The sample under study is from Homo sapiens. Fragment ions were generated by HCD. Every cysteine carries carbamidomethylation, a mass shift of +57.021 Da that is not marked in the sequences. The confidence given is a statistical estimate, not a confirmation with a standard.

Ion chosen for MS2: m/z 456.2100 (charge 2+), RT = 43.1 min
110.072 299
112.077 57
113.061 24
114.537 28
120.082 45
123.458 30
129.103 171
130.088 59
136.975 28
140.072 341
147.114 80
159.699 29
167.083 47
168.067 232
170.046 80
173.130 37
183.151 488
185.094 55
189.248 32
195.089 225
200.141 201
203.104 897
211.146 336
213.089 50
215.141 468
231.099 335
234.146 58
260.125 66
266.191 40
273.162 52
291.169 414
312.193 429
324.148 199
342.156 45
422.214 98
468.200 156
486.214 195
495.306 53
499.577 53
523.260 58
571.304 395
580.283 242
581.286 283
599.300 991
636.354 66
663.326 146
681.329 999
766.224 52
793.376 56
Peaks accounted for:
  147.114 y1 +K
  234.146 y2 +S
  291.169 y3 +G
  422.214 y4 +M
  523.260 y5 +T
  580.283 y6 +G
  681.329 y7 +T
  231.099 b2 +TE
  129.103 y1-18
  130.088 y1-17
  273.162 y3-18
  663.326 y7-18
  213.089 b2-18
  203.104 a2
  260.125 int(TGT)
Best candidate: TETGTMGSK
Confidence: fairly high, 90%
Modifications: none; Chemical formula: C35H62N10O16S; Theoretical neutral mass: 910.4066 Da; Matched intensity: 38%; Species: Homo sapiens; Order not shown by the fragments: T1-E2